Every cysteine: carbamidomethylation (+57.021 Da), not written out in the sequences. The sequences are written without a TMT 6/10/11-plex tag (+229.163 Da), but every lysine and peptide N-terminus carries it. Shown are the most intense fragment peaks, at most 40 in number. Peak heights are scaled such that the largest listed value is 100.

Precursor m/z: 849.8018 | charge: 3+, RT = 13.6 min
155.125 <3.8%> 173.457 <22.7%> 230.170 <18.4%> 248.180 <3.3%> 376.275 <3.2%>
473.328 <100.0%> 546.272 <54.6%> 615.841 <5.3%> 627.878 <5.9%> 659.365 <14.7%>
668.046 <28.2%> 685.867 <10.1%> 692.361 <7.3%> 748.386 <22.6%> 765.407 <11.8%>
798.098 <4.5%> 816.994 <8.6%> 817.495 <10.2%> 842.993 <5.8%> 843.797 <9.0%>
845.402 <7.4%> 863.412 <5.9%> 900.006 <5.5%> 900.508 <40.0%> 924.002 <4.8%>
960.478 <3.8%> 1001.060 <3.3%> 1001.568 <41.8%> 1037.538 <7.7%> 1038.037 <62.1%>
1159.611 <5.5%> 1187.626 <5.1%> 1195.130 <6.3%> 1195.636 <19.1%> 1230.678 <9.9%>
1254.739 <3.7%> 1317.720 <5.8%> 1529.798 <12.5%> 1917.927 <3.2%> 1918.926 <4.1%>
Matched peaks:
| m/z | ion |
|---|---|
| 376.275 | y1 |
| 473.328 | y2 |
| 748.386 | y4 |
| 863.412 | y5 |
| 1317.720 | y7 |
| 659.365 | y7²⁺ |
| 1001.568 | y11²⁺ |
| 668.046 | y11³⁺ |
| 546.272 | b3 |
| 1230.678 | b7 |
| 615.841 | b7²⁺ |
| 842.993 | b9²⁺ |
| 900.508 | b10²⁺ |
| 1038.037 | b12²⁺ |
| 845.402 | y5-H2O |
| 1529.798 | y9-H2O |
| 765.407 | y9-H2O²⁺ |
| 843.797 | precursor-H2O³⁺ |
| 230.170 | intact tag |
Proposed peptide: SNDPKTEPKN[Deamidated]CDPK
Probability correct: 0.90
Mods: deamidation on N10
Chemical formula: C98[13C]16H187N23[15N]4O35S
Calculated monoisotopic mass: 2546.3822 Da
Precursor mass error: +0.5 ppm
Share of listed intensity explained: 76%
Protein match: Late cornified envelope-like proline-rich protein 1 (LELP1, Q5T871)
Protein's organism: Homo sapiens

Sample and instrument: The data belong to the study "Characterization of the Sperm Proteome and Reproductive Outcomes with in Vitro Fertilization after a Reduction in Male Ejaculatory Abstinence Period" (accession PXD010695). The sample originates from Homo sapiens. Experimental condition: material: sperm from semen; clinical group: normal. Protease for the digest: trypsin. Note that the data were acquired on Orbitrap Fusion with HCD fragmentation.